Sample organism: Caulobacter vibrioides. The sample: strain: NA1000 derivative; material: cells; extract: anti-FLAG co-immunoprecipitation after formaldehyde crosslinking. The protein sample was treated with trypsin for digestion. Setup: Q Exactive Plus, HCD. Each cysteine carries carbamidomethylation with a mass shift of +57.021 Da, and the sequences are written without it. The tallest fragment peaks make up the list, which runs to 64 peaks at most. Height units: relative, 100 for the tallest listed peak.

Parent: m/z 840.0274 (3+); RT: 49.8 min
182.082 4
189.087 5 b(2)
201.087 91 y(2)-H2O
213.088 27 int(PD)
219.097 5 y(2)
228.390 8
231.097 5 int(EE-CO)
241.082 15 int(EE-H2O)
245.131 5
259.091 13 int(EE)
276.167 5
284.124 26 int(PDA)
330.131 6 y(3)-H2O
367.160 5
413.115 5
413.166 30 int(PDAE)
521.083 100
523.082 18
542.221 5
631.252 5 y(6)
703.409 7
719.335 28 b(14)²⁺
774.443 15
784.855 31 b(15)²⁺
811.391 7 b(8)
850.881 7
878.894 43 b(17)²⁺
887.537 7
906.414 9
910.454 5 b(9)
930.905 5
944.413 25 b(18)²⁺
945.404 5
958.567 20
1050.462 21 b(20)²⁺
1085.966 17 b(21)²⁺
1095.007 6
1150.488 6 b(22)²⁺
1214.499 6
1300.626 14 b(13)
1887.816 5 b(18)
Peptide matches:
- STTGEVVHVDAGFHMMGMPDAEEA (fairly confident, 90%)
PTMs: none; Precursor error: -0.3 ppm; Share of listed intensity explained: 64%; Bond coverage: 11 of 23; Organism: Caulobacter vibrioides; Neutral mass: 2517.060 Da